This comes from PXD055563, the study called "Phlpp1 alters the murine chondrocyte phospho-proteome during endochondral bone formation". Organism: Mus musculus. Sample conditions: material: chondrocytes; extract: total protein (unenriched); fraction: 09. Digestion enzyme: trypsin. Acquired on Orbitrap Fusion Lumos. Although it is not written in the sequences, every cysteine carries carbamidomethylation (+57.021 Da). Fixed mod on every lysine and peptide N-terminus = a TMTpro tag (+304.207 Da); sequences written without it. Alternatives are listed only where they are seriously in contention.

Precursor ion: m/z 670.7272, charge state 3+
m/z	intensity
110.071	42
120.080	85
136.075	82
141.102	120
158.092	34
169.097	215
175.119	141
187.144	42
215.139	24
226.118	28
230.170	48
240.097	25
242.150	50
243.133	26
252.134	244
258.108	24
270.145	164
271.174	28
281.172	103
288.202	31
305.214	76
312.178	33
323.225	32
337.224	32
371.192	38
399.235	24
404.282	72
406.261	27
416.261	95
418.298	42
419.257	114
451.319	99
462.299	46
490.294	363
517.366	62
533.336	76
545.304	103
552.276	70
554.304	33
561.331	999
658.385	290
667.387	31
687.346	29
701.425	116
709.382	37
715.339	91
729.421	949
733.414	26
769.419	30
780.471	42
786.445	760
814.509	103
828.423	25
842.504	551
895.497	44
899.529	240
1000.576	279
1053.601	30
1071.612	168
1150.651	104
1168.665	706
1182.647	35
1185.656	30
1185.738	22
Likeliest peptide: NAAPALPATLGALEQLR (99%)
Error: +0.2 ppm; Precursor neutral mass: 2009.160 Da
Fragment matches:
* 175.119 = y(1)
* 288.202 = y(2)
* 416.261 = y(3)
* 545.304 = y(4)
* 786.445 = y(7)
* 899.529 = y(8)
* 1000.576 = y(9)
* 1071.612 = y(10)
* 1168.665 = y(11)
* 419.257 = b(1)
* 490.294 = b(2)
* 561.331 = b(3)
* 658.385 = b(4)
* 729.421 = b(5)
* 842.504 = b(6)
* 158.092 = y(1)-NH3
* 271.174 = y(2)-NH3
* 399.235 = y(3)-NH3
* 769.419 = y(7)-NH3
* 1053.601 = y(10)-H2O
* 1150.651 = y(11)-H2O
* 462.299 = a(2)
* 533.336 = a(3)
* 701.425 = a(5)
* 814.509 = a(6)
* 141.102 = internal AP-CO
* 169.097 = internal AP
* 187.144 = internal TL-CO
* 215.139 = internal TL
* 240.097 = internal EQ-H2O
* 242.150 = internal QL
* 243.133 = internal LE
* 252.134 = internal PAT-H2O
* 258.108 = internal EQ
* 270.145 = internal PAT
* 371.192 = internal LEQ
* 305.214 = intact tag